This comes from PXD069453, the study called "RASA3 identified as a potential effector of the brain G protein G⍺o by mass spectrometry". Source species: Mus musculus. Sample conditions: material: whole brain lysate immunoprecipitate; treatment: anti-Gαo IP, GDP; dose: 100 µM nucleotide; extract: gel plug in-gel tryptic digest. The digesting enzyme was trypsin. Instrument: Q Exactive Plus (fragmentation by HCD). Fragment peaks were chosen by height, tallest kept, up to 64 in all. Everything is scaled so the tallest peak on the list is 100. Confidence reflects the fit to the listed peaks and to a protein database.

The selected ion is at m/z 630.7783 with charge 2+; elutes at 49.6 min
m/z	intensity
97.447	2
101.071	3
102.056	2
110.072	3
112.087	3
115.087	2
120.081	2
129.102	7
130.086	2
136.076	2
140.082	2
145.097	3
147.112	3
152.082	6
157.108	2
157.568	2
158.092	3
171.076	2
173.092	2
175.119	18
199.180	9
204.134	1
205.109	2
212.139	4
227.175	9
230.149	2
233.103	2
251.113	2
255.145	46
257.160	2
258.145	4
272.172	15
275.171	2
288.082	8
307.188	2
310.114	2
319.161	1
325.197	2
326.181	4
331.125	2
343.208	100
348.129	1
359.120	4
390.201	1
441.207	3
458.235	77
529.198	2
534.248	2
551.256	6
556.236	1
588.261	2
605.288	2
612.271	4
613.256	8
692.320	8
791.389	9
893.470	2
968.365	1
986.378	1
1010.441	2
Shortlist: {"(+42.01)-HADYLNDDQK": "40%"}
Observed mass: 1259.542 Da
Peak annotations: [(147.112, "y1"), (275.171, "y2"), (390.201, "y3"), (1010.441, "y8"), (251.113, "b2"), (529.198, "b4"), (986.378, "b8"), (129.102, "y1-H2O"), (130.086, "y1-NH3"), (257.160, "y2-H2O"), (258.145, "y2-NH3"), (233.103, "b2-H2O"), (348.129, "b3-H2O"), (968.365, "b8-H2O"), (152.082, "a1"), (101.071, "imm. Q"), (110.072, "imm. H"), (136.076, "imm. Y")]